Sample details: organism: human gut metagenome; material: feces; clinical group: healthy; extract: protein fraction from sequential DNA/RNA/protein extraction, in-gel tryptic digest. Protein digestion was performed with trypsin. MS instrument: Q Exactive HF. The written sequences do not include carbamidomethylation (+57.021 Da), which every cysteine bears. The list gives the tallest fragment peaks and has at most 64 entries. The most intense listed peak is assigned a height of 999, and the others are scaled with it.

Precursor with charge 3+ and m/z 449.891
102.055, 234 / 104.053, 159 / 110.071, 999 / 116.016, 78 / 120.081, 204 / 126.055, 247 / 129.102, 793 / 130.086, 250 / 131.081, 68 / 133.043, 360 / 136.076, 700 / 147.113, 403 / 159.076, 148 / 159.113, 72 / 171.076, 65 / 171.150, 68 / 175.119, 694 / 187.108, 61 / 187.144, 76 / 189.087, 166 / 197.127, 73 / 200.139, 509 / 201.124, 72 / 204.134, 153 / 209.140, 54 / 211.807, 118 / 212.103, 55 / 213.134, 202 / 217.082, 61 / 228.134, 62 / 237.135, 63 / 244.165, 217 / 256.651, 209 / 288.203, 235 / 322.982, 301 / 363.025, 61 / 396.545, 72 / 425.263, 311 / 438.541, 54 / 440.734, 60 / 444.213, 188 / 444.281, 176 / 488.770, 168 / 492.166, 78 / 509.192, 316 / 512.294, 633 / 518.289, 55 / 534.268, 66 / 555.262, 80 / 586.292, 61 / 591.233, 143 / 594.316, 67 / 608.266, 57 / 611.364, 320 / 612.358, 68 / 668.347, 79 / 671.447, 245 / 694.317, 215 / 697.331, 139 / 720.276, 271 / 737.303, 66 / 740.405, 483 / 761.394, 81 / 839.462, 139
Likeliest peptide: CPNHVEVSHIR (99%)
Modified residues: only the fixed ones
Molecular formula: C56H90N20O17S
Matched intensity: 49%
Neutral mass: 1346.651 Da
Residues the ladder does not order: P2-N3
Annotated peaks: 102.055 -> E immonium | 110.071 -> H immonium | 133.043 -> a1 | 159.113 -> int VS-CO | 175.119 -> y1 | 187.108 -> int VS | 209.140 -> int HV-CO | 212.103 -> int PN | 213.134 -> y3 2+ | 237.135 -> int HV | 256.651 -> y4 2+ | 288.203 -> y2 | 396.545 -> y10 3+ | 425.263 -> y3 | 444.213 -> precursor-NH3 3+ | 488.770 -> y8 2+ | 492.166 -> b4-NH3 | 509.192 -> b4 | 512.294 -> y4 | 591.233 -> b5-NH3 | 594.316 -> y10 2+ | 608.266 -> b5 | 611.364 -> y5 | 720.276 -> b6-NH3 | 737.303 -> b6 | 740.405 -> y6